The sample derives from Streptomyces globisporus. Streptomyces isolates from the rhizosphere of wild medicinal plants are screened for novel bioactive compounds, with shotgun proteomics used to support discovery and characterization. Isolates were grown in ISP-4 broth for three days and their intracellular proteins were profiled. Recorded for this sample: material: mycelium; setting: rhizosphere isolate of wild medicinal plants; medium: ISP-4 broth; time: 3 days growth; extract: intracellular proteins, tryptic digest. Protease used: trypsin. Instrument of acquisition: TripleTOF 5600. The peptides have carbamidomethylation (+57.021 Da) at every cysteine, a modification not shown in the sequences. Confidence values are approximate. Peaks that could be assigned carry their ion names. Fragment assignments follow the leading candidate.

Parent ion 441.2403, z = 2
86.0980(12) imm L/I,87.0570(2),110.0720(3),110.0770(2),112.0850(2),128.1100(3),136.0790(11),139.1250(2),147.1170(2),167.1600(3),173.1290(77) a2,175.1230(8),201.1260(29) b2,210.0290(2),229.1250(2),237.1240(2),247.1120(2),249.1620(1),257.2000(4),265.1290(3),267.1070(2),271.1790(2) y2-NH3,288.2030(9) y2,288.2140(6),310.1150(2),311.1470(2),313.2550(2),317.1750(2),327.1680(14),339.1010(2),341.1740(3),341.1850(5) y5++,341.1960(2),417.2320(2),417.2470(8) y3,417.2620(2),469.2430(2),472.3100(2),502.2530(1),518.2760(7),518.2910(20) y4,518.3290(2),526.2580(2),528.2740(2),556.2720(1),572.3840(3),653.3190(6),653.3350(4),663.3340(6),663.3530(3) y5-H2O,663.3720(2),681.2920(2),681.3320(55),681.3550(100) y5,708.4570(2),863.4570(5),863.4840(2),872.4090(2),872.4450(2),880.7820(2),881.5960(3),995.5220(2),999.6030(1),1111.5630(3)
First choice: SIYTEIR
Reliability: 0.95
Mods: none | Precursor mass error: +0.7 ppm | Cleavages seen: 4 of 6 | Residues the ladder does not order: S1-I2, I6-R7